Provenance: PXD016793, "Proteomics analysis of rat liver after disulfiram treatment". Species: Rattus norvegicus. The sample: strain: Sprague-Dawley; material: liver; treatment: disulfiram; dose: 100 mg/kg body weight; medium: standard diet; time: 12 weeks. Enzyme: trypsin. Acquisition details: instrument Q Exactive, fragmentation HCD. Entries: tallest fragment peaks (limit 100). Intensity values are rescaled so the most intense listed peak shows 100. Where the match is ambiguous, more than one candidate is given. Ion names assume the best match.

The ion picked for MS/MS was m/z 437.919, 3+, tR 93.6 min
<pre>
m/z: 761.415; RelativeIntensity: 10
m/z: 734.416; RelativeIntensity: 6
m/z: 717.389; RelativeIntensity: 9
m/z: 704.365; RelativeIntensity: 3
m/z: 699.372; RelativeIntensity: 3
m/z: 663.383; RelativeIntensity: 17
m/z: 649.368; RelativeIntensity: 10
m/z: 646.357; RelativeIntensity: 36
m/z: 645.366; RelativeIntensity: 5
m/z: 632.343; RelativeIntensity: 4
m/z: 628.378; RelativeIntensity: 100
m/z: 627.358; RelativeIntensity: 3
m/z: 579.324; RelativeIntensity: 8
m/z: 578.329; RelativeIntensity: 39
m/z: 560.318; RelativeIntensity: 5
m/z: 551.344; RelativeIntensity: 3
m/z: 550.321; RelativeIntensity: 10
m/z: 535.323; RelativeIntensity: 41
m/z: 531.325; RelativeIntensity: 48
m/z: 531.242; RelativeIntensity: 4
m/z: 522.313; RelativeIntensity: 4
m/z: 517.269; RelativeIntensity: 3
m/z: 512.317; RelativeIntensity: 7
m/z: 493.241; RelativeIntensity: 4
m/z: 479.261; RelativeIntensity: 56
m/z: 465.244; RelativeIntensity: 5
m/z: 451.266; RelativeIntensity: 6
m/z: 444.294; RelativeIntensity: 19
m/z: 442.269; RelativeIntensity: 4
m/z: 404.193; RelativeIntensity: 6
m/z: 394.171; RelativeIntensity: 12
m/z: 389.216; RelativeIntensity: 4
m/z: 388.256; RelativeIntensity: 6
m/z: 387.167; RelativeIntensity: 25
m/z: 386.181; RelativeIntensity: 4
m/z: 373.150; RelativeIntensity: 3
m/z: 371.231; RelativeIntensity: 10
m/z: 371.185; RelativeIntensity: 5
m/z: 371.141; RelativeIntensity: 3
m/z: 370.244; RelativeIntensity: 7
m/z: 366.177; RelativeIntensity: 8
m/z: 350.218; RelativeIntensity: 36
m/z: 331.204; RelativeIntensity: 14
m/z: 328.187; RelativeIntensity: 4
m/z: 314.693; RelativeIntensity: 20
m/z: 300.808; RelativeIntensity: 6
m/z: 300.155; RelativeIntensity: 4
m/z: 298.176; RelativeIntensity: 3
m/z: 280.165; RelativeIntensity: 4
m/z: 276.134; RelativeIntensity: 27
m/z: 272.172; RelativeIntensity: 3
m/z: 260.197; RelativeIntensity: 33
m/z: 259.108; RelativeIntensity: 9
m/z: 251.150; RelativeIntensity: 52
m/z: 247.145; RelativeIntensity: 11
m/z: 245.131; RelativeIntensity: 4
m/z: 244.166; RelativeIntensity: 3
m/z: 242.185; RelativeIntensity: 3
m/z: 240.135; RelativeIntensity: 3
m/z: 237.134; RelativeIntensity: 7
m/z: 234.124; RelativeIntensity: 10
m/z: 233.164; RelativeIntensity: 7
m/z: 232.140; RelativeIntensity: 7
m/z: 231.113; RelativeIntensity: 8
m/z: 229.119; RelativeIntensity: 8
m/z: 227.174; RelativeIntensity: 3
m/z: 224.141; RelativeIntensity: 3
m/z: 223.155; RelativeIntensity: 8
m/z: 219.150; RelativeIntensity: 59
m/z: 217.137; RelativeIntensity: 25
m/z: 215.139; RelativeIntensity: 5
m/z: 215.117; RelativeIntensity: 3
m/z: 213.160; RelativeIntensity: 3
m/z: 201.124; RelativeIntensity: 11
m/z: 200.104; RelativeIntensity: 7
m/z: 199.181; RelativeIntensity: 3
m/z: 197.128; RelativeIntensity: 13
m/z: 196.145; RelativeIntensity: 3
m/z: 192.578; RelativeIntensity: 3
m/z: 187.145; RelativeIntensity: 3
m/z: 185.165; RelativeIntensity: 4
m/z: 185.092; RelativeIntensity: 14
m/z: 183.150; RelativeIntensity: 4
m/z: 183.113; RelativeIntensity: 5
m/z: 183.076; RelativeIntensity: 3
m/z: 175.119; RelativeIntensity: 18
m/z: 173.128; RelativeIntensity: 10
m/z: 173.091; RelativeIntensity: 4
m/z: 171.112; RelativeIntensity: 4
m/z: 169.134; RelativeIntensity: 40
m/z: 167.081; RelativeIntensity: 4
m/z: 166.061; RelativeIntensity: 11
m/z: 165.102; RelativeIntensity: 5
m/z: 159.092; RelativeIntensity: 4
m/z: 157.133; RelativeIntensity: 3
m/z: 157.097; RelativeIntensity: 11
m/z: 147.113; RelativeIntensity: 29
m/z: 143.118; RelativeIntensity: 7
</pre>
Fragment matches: 147.113 [y1 +K] | 260.197 [y2 +L] | 388.256 [y3 +Q] | 535.323 [y4 +F] | 663.383 [y5 +Q] | 734.416 [y6 +A] | 251.150 [b2 +LH] | 350.218 [b3 +V] | 479.261 [b4 +E] | 240.135 [b4^2+] | 578.329 [b5 +V] | 649.368 [b6 +A] | 389.216 [b7^2+ +Q] | 242.185 [y2-18] | 370.244 [y3-18] | 371.231 [y3-17] | 646.357 [y5-17] | 717.389 [y6-17] | 560.318 [b5-18] | 223.155 [a2] | 451.266 [a4] | 300.155 [internal EVA] | 328.187 [internal VEV] | 366.177 [internal HVE] | 404.193 [internal QFQ] | 465.244 [internal HVEV]
Best candidate: LHVEVAQFQLK (almost certain)
Mods: none
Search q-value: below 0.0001
Protein match: 17S U2 SnRNP complex component HTATSF1 (Htatsf1, A6KSQ2)
Species: Rattus norvegicus
Precursor neutral mass: 1310.735 Da